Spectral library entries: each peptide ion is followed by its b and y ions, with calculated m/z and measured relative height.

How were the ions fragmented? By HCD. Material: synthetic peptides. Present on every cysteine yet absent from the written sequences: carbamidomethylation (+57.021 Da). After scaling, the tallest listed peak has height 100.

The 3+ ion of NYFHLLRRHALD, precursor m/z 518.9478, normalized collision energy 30
[
278.114  6 <b2>
425.182  2 <b3>
440.759  2 <y7^2>
497.301  9 <y8^2>
565.831  40 <y9^2>
639.365  100 <y10^2>
654.857  11 <b10^2>
720.897  22 <y11^2>
]

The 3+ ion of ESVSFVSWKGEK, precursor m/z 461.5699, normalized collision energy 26
[
147.113  5 <y1>
217.082  2 <b2>
324.179  1 <y5^2>
333.177  7 <y3>
367.695  14 <y6^2>
417.229  31 <y7^2>
461.272  9 <y4>
490.764  33 <y8^2>
525.766  4 <b9^2>
534.280  100 <y9^2>
583.814  12 <y10^2>
627.330  4 <y11^2>
647.351  8 <y5>
734.383  39 <y6>
833.452  20 <y7>
980.520  2 <y8>
1067.552  2 <y9>
]

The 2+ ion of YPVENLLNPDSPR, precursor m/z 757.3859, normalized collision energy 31
[
175.119  20 <y1>
261.123  43 <b2>
272.172  28 <y2>
359.204  63 <y3>
360.192  16 <b3>
489.234  19 <b4>
571.283  91 <y5>
603.277  12 <b5>
675.854  34 <y12^2>
685.326  79 <y6>
716.361  16 <b6>
798.410  100 <y7>
911.495  32 <y8>
943.488  12 <b8>
1025.537  61 <y9>
1154.580  93 <y10>
1155.568  20 <b10>
1253.648  57 <y11>
]

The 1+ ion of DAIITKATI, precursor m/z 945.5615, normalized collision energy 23
[
300.155  24 <b3>
413.239  29 <b4>
432.282  19 <y4>
514.287  33 <b5>
533.329  37 <y5>
642.382  18 <b6>
646.413  10 <y6>
713.419  100 <b7>
759.497  3 <y7>
814.467  74 <b8>
830.535  8 <y8>
]

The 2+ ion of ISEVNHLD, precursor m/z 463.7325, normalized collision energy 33
[
134.045  2 <y1>
201.123  32 <b2>
247.129  3 <y2>
330.166  5 <b3>
384.188  62 <y3>
498.231  37 <y4>
543.277  2 <b5>
597.299  25 <y5>
680.336  42 <b6>
726.342  27 <y6>
813.374  100 <y7>
]

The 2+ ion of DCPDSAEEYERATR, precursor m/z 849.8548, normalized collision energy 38
[
175.119  24 <y1>
276.065  19 <b2>
276.167  4 <y2>
347.204  13 <y3>
373.118  5 <b3>
462.730  11 <y7^2>
503.305  8 <y4>
527.252  3 <y8^2>
562.770  6 <y9^2>
575.177  2 <b5>
606.286  100 <y10^2>
663.800  6 <y11^2>
712.326  30 <y12^2>
792.341  64 <y13^2>
795.411  5 <y6>
924.453  4 <y7>
1053.496  3 <y8>
1124.533  2 <y9>
1211.565  3 <y10>
1423.645  3 <y12>
]